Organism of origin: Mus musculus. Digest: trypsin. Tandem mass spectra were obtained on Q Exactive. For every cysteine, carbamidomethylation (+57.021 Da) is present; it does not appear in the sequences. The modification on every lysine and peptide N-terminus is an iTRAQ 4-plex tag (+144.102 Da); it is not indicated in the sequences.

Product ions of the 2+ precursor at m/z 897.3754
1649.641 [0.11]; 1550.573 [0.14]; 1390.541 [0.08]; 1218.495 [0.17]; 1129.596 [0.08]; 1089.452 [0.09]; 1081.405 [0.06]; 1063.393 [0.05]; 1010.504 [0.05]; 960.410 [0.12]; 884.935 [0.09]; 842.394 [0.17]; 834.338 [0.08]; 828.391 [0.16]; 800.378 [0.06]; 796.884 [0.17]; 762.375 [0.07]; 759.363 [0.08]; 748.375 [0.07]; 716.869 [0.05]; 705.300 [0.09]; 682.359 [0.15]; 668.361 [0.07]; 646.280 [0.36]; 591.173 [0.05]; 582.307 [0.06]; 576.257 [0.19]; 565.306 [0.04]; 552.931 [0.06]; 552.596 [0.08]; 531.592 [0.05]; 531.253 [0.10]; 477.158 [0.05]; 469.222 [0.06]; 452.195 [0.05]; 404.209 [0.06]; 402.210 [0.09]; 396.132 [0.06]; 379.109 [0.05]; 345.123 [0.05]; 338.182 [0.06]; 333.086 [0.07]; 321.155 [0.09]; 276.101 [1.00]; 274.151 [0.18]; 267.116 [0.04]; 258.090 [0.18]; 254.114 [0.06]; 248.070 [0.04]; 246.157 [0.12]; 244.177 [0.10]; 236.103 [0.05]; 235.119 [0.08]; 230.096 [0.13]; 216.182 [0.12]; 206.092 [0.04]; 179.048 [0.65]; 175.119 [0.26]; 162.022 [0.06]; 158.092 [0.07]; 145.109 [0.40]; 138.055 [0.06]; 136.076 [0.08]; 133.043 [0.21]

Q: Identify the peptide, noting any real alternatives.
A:
1) VCGDEECSMLMYR: 99%

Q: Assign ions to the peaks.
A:
145.11,tag ion
175.12,y1
133.04,imm(C(cam))
576.26,b4
1218.50,y9
1550.57,y12
960.41,y7
216.18,a1
244.18,b1
321.16,y2-NH3
705.30,b5
1089.45,y8
1390.54,y11
834.34,b6
136.08,imm(Y)
333.09,CGD internal
158.09,y1-NH3
338.18,y2
1081.41,b8
469.22,y3
582.31,y4
800.38,y6
404.21,b2
1063.39,b8-H2O
379.11,CSM internal
452.20,y3-NH3

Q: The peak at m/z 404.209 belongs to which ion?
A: m/z 404.209, ion b2, the first 2 residues (VC), charge 1+.

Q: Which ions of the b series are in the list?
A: b1, b2, b4, b5, b6 and b8.